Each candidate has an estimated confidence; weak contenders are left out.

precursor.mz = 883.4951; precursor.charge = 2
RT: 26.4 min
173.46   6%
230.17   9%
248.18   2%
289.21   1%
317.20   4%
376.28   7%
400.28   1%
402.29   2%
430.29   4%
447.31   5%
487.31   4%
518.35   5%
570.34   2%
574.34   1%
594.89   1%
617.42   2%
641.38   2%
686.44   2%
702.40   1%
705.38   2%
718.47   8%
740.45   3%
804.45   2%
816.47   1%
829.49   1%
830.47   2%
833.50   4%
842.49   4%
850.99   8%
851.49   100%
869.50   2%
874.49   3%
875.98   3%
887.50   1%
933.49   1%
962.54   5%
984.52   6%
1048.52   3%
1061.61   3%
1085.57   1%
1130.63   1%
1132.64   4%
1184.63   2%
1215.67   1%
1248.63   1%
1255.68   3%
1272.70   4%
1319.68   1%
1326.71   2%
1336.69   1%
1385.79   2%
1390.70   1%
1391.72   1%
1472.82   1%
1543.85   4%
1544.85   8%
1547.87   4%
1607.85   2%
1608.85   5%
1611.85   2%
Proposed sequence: [TMT6plex]-SLGM[Oxidation]AVEDTVAAK[TMT6plex]
Probability: 0.99
Modified residues: a TMT 6/10/11-plex tag on the N-terminus, oxidation on M4 and a TMT 6/10/11-plex tag on K13
Formula: C70[13C]8H134N16[15N]2O25S
Theoretical neutral mass: 1764.9697 Da
Intensity explained: 78%
Cleavages seen: 12 of 12
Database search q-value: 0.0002
Protein match: Ketimine reductase mu-crystallin (CRYM, Q14894)
Position in protein: 292-304
Precursor neutral mass: 1764.976 Da
Marked peaks: parent-CH4SO^2+ at 851.49; tag ion at 230.17; y5 at 718.47; y1 at 376.28; b8-CH4SO at 984.52; y3 at 518.35; y7 at 962.54; y2 at 447.31; y9 at 1132.64; b2 at 430.29; y11-CH4SO at 1272.70; b3 at 487.31; b1 at 317.20; y6 at 833.50; parent-H2O^2+ at 874.49; b8 at 1048.52; b11-CH4SO at 1255.68; y8 at 1061.61; b6-CH4SO at 740.45; b5-CH4SO at 641.38; b4-CH4SO at 570.34; b10-CH4SO at 1184.63; y12-CH4SO at 1385.79; b12-CH4SO at 1326.71; y4 at 617.42; b6 at 804.45; a2 at 402.29; b7-CH4SO at 869.50; b5 at 705.38; y11 at 1336.69; b11 at 1319.68; y6-NH3 at 816.47; a1 at 289.21; b10 at 1248.63; b7 at 933.49; b9-CH4SO at 1085.57; b12 at 1390.70

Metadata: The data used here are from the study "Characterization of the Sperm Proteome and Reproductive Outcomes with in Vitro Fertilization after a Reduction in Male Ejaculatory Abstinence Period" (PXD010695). The sample comes from Homo sapiens. The sample: material: sperm from semen; clinical group: normal. Proteolysis: trypsin. Instrument and fragmentation method: Orbitrap Fusion, HCD.